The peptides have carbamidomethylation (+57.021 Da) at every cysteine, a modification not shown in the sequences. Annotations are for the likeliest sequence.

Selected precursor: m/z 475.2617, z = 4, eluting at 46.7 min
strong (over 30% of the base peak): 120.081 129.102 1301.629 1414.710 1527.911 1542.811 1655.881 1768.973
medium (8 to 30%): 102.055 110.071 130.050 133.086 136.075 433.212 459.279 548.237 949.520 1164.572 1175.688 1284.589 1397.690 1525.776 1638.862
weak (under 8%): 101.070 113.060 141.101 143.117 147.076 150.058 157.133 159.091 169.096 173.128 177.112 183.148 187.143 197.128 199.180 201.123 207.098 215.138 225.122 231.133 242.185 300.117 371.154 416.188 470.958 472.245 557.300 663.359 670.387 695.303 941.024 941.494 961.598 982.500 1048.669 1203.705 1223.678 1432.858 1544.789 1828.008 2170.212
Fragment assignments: y(4) 433.212, y(5) +D 548.237, y(6) +F 695.303, y(10) 1164.572, y(11) +H 1301.629, y(12) +I 1414.710, y(12) 3+ 472.245, y(13) +K 1542.811, y(14) +L 1655.881, y(15) +I 1768.973, b(1) +[Acetyl]-S 130.050, b(8) 961.598, b(10) +EI 1203.705, y(4)-NH3 416.188, y(11)-NH3 1284.589, y(12)-NH3 1397.690, y(13)-NH3 1525.776, y(14)-NH3 1638.862, b(2)-H2O 225.122, a(1) 102.055, a(2) 215.138, internal LK 242.185, imm(H) 110.071, imm(F) 120.081
Interpretation: [Acetyl]-SILKIHAREIFDSRGN, probability 99%
Modified residues: acetylation on the N-terminus | Molecular formula: C83H136N26O25 | Calculated mass: 1897.0170 Da | Mass error: +0.4 ppm | Share of listed intensity explained: 62% | Bond coverage: 10 of 15 | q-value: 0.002 | Protein: Alpha-enolase (ENO1, P06733) | Order not shown by the fragments: A7-R8, E9-I10, S13-N16

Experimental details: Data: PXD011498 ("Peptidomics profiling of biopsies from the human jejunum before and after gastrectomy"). organism=Homo sapiens. Sample details: material: jejunum biopsy tissue; extract: peptides, guanidine HCl homogenate, acetonitrile precipitation, HLB solid phase extraction, reduced and alkylated. Digestion enzyme: none used. Run on Q Exactive.